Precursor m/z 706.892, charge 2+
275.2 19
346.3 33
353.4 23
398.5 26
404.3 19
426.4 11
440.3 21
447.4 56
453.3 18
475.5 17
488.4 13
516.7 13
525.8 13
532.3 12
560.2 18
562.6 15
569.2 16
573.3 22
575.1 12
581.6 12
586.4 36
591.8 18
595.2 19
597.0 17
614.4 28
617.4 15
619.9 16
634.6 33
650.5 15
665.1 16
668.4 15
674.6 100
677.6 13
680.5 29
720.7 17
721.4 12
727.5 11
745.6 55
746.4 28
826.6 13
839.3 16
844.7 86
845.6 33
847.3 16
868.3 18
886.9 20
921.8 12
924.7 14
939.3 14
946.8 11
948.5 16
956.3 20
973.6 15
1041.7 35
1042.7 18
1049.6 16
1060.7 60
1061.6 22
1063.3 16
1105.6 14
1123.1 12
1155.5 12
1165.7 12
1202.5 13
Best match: (pyro)-QIKSEVANLTAAGK - 0.99
Modified residues: cyclisation to pyroglutamate on the N-terminus
Chemical formula: C61H105N17O21
Matched intensity: 46%
Backbone bonds with an ion: 9 of 13
Species: Sus scrofa
Observed mass: 1411.769 Da
Labelled peaks: 275.2 (y3), 346.3 (y4), 353.4 (b3), 440.3 (b4), 447.4 (y5), 595.2 (y12²⁺), 650.5 (b6-H2O), 668.4 (b6), 674.6 (y7), 721.4 (b7-H2O), 727.5 (y8-H2O), 745.6 (y8), 746.4 (y8+i), 826.6 (y9-H2O), 844.7 (y9), 845.6 (y9+i), 948.5 (b9-H2O), 973.6 (y10), 1060.7 (y11), 1061.6 (y11+i)

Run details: The sample originates from Sus scrofa domesticus. The sample: strain: Pietrain; material: epididymal spermatozoa; health: mature fertile; fraction: gel band 17; extract: SDS extraction, SDS-PAGE in-gel tryptic digest. Digested with trypsin. Spectra were acquired by CID fragmentation; the instrument was LTQ Orbitrap Velos. MS2 resolution: low (0.5 m/z tolerance).